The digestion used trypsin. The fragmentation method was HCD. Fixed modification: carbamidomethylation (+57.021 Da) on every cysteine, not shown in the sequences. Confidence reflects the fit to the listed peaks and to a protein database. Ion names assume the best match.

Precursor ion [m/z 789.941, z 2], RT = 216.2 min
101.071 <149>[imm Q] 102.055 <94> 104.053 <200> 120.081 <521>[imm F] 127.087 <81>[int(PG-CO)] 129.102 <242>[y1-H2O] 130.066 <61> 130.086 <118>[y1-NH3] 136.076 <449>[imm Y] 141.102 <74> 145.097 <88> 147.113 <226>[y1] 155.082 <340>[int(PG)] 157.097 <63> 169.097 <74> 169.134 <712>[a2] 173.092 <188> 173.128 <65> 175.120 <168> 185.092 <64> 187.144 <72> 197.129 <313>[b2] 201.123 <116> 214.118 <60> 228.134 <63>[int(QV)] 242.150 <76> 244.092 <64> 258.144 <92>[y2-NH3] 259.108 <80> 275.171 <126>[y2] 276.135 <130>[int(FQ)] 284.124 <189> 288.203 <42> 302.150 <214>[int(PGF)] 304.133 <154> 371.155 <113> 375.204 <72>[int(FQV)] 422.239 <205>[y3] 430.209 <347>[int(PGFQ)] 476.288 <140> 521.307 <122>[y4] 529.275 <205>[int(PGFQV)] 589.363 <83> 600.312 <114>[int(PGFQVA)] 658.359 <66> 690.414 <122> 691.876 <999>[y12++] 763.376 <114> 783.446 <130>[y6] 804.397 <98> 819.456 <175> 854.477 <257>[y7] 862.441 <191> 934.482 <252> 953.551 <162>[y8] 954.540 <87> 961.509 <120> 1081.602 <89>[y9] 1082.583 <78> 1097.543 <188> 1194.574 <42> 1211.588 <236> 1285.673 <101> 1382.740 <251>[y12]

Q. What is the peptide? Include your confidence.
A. PVPGFQVAYVVFQK
ID confidence: 99%